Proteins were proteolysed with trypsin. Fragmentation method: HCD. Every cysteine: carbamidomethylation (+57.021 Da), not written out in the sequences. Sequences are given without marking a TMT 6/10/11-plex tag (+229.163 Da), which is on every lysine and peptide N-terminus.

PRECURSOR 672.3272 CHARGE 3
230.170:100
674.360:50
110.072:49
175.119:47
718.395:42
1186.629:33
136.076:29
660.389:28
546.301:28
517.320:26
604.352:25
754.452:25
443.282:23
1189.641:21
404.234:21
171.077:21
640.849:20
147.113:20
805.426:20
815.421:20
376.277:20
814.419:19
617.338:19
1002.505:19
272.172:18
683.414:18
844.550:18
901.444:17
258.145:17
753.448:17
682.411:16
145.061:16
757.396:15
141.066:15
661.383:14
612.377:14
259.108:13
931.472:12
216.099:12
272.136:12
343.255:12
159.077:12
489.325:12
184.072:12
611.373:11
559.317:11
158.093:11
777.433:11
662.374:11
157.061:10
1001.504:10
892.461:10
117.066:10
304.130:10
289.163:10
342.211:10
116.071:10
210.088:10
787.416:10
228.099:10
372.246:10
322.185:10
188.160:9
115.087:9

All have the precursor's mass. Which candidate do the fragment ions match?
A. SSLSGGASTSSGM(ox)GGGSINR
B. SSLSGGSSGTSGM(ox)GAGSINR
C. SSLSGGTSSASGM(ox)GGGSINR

Candidate B.

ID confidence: 0.99
Explained peaks:
| m/z | ion |
|---|---|
| 158.093 | y1-NH3 |
| 175.119 | y1 |
| 216.099 | AGS internal |
| 230.170 | intact tag |
| 258.145 | LSG internal |
| 272.136 | y2-NH3 |
| 289.163 | y2 |
| 404.234 | b2 |
| 489.325 | a3 |
| 517.320 | b3 |
| 546.301 | y5 |
| 604.352 | b4 |
| 617.338 | y6 |
| 674.360 | y7 |
| 718.395 | b6 |
| 757.396 | y8-CH4SO |
| 777.433 | a7 |
| 787.416 | b7-H2O |
| 805.426 | b7 |
| 814.419 | y9-CH4SO |
| 815.421 | y9-CH4SO isotope |
| 892.461 | b8 |
| 931.472 | b9-H2O |
| 1002.505 | y11-CH4SO |